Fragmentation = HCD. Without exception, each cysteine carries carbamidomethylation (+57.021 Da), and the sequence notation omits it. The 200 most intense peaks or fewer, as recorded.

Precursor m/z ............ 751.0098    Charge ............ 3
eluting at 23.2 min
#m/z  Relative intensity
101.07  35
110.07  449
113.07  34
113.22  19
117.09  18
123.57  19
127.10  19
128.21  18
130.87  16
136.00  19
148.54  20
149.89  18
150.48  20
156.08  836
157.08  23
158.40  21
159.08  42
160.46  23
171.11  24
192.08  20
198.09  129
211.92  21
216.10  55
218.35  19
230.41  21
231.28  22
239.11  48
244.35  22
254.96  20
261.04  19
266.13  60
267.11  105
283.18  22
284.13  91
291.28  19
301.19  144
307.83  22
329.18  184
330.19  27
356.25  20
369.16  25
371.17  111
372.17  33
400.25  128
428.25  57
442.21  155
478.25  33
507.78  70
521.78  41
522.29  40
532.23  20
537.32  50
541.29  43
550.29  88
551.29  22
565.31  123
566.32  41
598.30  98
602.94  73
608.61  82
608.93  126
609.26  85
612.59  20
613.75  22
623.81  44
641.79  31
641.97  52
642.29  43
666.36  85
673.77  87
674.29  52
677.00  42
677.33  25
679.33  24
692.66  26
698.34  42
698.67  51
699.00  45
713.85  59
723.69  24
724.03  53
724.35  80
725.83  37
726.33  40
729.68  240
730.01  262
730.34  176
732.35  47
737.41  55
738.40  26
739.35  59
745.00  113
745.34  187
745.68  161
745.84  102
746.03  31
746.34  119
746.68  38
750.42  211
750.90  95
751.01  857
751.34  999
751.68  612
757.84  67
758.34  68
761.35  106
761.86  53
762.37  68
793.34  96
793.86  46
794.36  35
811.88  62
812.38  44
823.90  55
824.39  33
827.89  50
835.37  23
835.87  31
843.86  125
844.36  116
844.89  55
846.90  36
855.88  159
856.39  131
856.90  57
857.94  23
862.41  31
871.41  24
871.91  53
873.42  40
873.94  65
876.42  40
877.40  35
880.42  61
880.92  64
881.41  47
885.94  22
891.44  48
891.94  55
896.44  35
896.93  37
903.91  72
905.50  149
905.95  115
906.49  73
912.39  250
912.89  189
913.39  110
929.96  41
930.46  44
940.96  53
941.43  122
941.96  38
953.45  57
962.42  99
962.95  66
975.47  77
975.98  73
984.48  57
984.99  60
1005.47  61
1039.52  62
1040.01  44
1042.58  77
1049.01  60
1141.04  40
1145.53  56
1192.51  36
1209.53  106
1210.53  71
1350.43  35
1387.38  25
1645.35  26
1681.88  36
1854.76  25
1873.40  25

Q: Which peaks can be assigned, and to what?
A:
156.08  y1
284.13  y2
371.17  y3
442.21  y4
598.30  y6
761.35  y7
673.77  y12²⁺
793.34  y15²⁺
843.86  y16²⁺
912.39  y17²⁺
159.08  b2
216.10  b3
329.18  b4
428.25  b5
565.31  b6
666.36  b7
905.50  b10
521.78  b11²⁺
550.29  b12²⁺
623.81  b13²⁺
855.88  b17²⁺
266.13  y2-H2O
267.11  y2-NH3
198.09  b3-H2O
541.29  b12-H2O²⁺
679.33  b14-H2O²⁺
301.19  a4
400.25  a5
729.68  prec-CH4SO³⁺
745.00  prec-H2O³⁺
745.34  prec-NH3³⁺
751.01  prec³⁺
171.11  internal GL
239.11  internal HT
101.07  imm. Q
110.07  imm. H
157.08  y1 iso1
330.19  b4 iso1
372.17  y3 iso1
730.01  prec-CH4SO³⁺ iso1
745.68  prec-NH3³⁺ iso1
751.34  prec³⁺ iso1
751.68  prec³⁺ iso2
844.36  y16²⁺ iso1
906.49  b10 iso1
912.89  y17²⁺ iso1

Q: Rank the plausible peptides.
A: GTGLVHTAPAHGM(+15.99)EDYGVASQH, confident

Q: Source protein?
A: Isoleucine--tRNA ligase, mitochondrial (IARS2, Q9NSE4), residues 387 to 408.